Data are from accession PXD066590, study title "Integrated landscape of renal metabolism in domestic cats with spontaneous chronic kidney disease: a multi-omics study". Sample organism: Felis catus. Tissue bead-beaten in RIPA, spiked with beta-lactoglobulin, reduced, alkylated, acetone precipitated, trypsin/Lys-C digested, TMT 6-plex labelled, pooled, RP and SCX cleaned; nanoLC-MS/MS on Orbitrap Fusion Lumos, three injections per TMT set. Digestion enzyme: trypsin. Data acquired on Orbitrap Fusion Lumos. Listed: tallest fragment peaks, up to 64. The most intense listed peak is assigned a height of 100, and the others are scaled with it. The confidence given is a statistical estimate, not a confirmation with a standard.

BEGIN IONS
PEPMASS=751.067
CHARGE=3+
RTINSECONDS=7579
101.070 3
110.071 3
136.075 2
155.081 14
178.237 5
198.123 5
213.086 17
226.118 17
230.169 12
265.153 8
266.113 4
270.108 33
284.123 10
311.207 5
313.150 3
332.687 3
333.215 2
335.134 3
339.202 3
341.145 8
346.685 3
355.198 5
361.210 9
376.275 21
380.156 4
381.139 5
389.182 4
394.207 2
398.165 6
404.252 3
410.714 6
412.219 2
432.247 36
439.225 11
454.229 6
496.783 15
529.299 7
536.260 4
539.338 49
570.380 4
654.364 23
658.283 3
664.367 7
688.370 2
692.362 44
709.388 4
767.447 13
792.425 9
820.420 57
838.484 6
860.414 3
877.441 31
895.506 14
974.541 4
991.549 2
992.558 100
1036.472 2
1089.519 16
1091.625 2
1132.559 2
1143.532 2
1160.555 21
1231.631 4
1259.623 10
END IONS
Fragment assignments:
* 992.558 = y7
* 820.420 = b5
* 539.338 = y2
* 692.362 = b4
* 432.247 = b2
* 270.108 = internal-GPD
* 877.441 = b6
* 654.364 = y3
* 1160.555 = b9
* 376.275 = y1
* 226.118 = internal-PGA
* 213.086 = internal-PD
* 1089.519 = b8
* 496.783 = y7 2+
* 155.081 = internal-GP
* 895.506 = y6
* 767.447 = y4
* 230.169 = intact tag
* 1259.623 = b10
* 284.123 = internal-PDA
* 792.425 = a5
* 361.210 = b1
* 341.145 = internal-GPDA
* 664.367 = a4
* 529.299 = b3
* 838.484 = y5
* 398.165 = internal-QGPD
* 454.229 = internal-PGALD
* 974.541 = y7-H2O
* 1231.631 = a10
* 389.182 = internal-PYQ
* 339.202 = internal-PGAL
* 404.252 = a2
* 860.414 = b6-NH3
* 658.283 = internal-PYQGPD
* 101.070 = Imm-Q
* 1132.559 = a9
* 1091.625 = y8
* 136.075 = Imm-Y
* 333.215 = a1
* 1143.532 = b9-NH3
Proposed peptide: (+229.16)-MAPYQGPDAVPGALDYK(+229.16) - 0.99
PTMs: a TMT 6/10/11-plex tag on the N-terminus and a TMT 6/10/11-plex tag on K17 | Elemental formula: C97[13C]8H161N21[15N]2O29S | Cleavages seen: 15 of 16 | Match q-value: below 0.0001 | Protein: Actinin alpha 4 (ACTN4, A0ABI8AA22) | Position in protein: 996-1012 | Neutral mass: 2250.179 Da